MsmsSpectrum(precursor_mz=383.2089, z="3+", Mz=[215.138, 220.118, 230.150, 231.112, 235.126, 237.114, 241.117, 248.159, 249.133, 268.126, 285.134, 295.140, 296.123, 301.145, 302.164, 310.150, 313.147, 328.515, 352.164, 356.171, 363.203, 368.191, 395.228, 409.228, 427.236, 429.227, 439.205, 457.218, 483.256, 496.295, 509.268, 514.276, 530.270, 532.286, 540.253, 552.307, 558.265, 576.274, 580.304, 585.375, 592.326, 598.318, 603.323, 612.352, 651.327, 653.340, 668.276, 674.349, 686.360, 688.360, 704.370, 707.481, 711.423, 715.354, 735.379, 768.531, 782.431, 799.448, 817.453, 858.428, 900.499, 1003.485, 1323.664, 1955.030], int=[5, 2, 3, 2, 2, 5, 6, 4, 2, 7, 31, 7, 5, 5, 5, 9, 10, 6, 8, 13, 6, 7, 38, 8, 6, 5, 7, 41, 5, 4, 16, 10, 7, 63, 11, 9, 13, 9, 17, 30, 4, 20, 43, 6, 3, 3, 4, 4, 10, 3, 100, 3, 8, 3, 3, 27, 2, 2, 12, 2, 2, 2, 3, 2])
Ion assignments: y2 (248.159), y3 (395.228), y4 (532.286), y5 (603.323), y5++ (302.164), y6 (704.370), y7 (817.453), y7++ (409.228), y2-H2O (230.150), y4-H2O (514.276), y6-H2O (686.360), y7-H2O (799.448), y8-H2O (900.499), b3-H2O (313.147), b6-H2O (598.318), b7-H2O (735.379), b7-H2O++ (368.191), internal TI (215.138), internal HF (285.134), internal TAH (310.150), internal AHF (356.171), internal TAHF (457.218)
Proposed peptides: {"QTTITAHFTK": "confident, 99%"}
PTMs: none
Elemental formula: C51H82N14O16
Calculated mass: 1146.6033 Da
Precursor mass error: +1.3 ppm
Explained intensity: 61%
Backbone bonds with an ion: 6 of 9
From protein: DNA (cytosine-5)-methyltransferase 1 (Dnmt1, P13864)
Position in protein: 162-171
Species: Mus musculus
Precursor neutral mass: 1146.605 Da

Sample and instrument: Organism: Mus musculus. Peptides were produced with trypsin as the protease. Spectrometer: timsTOF Pro. Fragment peaks have been charge-reduced to 1+ wherever their charge could be determined.